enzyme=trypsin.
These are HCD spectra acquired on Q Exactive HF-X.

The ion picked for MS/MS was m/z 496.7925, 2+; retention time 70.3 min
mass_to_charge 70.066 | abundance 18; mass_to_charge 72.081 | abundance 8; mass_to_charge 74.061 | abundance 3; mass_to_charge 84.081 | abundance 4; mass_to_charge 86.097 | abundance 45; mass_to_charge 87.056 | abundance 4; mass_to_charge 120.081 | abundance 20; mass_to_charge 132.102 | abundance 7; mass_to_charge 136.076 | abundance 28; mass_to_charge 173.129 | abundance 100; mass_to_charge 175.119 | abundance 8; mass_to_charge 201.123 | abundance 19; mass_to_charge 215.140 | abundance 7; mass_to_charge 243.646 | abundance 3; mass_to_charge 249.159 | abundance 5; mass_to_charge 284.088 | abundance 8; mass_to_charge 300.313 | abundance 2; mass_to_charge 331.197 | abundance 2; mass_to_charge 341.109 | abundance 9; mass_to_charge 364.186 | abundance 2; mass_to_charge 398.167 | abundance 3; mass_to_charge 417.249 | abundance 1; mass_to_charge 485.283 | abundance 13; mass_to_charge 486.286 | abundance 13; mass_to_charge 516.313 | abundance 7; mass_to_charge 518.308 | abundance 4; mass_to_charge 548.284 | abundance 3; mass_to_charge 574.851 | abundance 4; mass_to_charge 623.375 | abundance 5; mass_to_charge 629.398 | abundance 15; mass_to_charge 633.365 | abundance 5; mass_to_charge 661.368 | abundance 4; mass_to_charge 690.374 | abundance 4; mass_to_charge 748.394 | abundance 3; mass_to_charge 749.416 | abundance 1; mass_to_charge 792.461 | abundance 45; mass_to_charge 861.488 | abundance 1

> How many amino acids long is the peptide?
Peptide length = 8 residues.

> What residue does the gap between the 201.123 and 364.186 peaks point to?
The interval measures 163.063 and matches tyrosine (Y), residue mass 163.063.

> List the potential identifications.
SLYIRDLL 99%

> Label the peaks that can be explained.
y1 132.102, y4 516.313, y5 629.398, y6 792.461, b2 201.123, b3 364.186, b5 633.365, b6 748.394, b7 861.488, a2 173.129, internal YIRD 548.284, immonium L/I 86.097, immonium Y 136.076